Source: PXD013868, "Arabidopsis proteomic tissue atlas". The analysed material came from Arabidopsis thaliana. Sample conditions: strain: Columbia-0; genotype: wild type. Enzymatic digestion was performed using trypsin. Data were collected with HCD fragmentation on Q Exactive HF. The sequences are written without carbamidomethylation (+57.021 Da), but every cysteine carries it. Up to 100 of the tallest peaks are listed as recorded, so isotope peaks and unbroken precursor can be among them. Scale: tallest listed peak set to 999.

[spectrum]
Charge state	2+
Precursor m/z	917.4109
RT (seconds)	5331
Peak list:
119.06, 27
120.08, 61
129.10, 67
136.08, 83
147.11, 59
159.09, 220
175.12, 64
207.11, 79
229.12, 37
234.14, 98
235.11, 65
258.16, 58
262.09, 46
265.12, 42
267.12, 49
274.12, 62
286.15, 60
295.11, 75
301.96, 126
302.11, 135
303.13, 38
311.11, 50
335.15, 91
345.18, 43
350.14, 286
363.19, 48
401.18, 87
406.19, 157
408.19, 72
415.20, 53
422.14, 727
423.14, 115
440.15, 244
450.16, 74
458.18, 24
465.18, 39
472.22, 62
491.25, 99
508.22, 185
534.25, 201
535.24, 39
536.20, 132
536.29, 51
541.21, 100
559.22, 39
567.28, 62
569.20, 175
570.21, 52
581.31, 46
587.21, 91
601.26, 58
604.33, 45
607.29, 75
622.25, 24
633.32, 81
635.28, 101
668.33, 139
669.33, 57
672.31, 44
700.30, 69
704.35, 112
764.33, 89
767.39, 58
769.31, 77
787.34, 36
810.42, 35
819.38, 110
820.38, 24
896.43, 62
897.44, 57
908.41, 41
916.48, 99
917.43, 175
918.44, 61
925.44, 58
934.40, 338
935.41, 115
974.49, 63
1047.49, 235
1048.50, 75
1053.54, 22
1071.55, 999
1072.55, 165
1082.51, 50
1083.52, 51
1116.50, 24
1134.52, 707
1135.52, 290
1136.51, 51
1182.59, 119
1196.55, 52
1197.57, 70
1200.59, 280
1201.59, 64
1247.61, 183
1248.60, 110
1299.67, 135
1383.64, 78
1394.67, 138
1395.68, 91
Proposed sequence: EYM[+15.9949]FLSIDDAVQACR
Confidence: 0.99
Molecular formula: C78H120N20O27S2 | Monoisotopic mass: 1832.8073 Da | Cleavages seen: 12 of 14 | Observed mass: 1832.807 Da
Explained peaks:
175.12 → y1+
335.15 → y2+
406.19 → y3+
534.25 → y4+
633.32 → y5+
704.35 → y6+
819.38 → y7+
934.40 → y8+
1047.49 → y9+
1134.52 → y10+
1247.61 → y11+
1394.67 → y12+
440.15 → b3+
587.21 → b4+
700.30 → b5+
787.34 → b6+
1116.50 → y10-H2O+
422.14 → b3-H2O+
569.20 → b4-H2O+
769.31 → b6-H2O+
265.12 → a2+
559.22 → a4+
672.31 → a5+
908.41 → precursor-H2O++
229.12 → int. ID
311.11 → int. YM[+15.9949]
408.19 → int. M[+15.9949]FL
458.18 → int. YM[+15.9949]F
120.08 → imm(F)
136.08 → imm(Y)
423.14 → b3-H2O+ 13C
570.21 → b4-H2O+ 13C
820.38 → y7+ 13C
935.41 → y8+ 13C
1048.50 → y9+ 13C
1135.52 → y10+ 13C
1248.60 → y11+ 13C
1395.68 → y12+ 13C
Further peaks fit a co-eluting peptide: AYDWVEPPCIITQDK (2+, m/z 917.94): y1+ 147.11, b2+ 235.11, b3+ 350.14, y5+ 604.33, b5+ 635.28, b6+ 764.33, y8+ 974.49, y9+ 1071.55, y10+ 1200.59, y11+ 1299.67